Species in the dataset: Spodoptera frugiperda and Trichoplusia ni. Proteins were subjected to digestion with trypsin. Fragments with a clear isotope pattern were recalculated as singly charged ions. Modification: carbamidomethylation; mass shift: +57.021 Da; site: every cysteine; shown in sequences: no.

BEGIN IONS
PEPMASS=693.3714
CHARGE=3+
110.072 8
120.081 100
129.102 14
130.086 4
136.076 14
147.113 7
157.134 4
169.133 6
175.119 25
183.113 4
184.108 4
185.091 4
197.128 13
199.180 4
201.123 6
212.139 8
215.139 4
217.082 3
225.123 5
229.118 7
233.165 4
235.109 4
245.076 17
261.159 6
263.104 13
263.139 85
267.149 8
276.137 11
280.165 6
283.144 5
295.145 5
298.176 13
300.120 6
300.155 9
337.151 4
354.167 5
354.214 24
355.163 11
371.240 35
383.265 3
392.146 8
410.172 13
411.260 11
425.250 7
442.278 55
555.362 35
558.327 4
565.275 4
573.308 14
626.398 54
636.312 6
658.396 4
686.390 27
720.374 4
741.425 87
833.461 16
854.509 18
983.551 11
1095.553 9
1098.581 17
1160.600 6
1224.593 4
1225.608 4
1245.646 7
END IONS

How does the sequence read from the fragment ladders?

The neutral mass of the precursor (m/z 693.3714, 3+) is 2077.092 Da.

y series, C-terminal residue first, counted from water plus a proton (19.018):
y1 175.119: +156.101 = R
y3 371.240: +196.121 = a gap (could be P + V, in either order)
y4 442.278: +71.038 = A
y5 555.362: +113.084 = L/I
y6 626.398: +71.036 = A
y7 741.425: +115.027 = D
y8 854.509: +113.084 = L/I
y9 983.551: +129.042 = E
y10 1098.581: +115.030 = D
y11 1245.646: +147.065 = F
From the last y ion up to MH+: 832.45 = an unread stretch

b ladder (N-terminus first), start = proton (1.007):
b2 276.137: +275.130 = a gap (could be F + Q, or K + M(+15.99), in either order)
b? 573.308: +297.171 = an unread stretch
b? 686.390: +113.082 = L/I
b? 833.461: +147.071 = F
b? 1095.553: +262.092 = a gap (could be D + F, or M + M, in either order)
b? 1224.593: +129.040 = E

That gives {275.130}{297.171}LFFDELDALA{196.121}R; these steps do not settle the rest. L stands for leucine or isoleucine, which have the same mass.

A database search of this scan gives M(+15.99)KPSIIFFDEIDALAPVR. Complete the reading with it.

- M(+15.99)K: calculated 275.130, observed 275.130
- PSI: calculated 297.169, observed 297.171
- PV: calculated 196.121, observed 196.121
The peptide's calculated mass is 2077.092 Da.

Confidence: 0.99
Marked peaks: 175.12 is y1, 371.24 is y3, 442.28 is y4, 555.36 is y5, 626.40 is y6, 741.43 is y7, 854.51 is y8, 983.55 is y9, 1098.58 is y10, 1245.65 is y11, 276.14 is b2, 573.31 is b5, 686.39 is b6, 833.46 is b7, 1095.55 is b9, 1224.59 is b10, 354.21 is y3-NH3, 425.25 is y4-NH3, 212.14 is b2-CH4SO, 1160.60 is b10-CH4SO, 658.40 is a6, 169.13 is PV-CO internal, 183.11 is SI-H2O internal, 185.09 is PS internal, 197.13 is PV internal, 201.12 is SI internal, 217.08 is DE-CO internal, 229.12 is ID internal, 233.17 is IF-CO internal, 235.11 is FD-CO internal, 245.08 is DE internal, 261.16 is IF internal, 263.10 is FD internal, 267.15 is FF-CO internal, 280.17 is PSI-H2O internal, 295.15 is FF internal, 298.18 is PSI internal, 300.16 is IDA internal, 392.15 is FDE internal, 410.17 is FFD internal, 411.26 is PSII internal, 558.33 is PSIIF internal, 120.08 is imm. F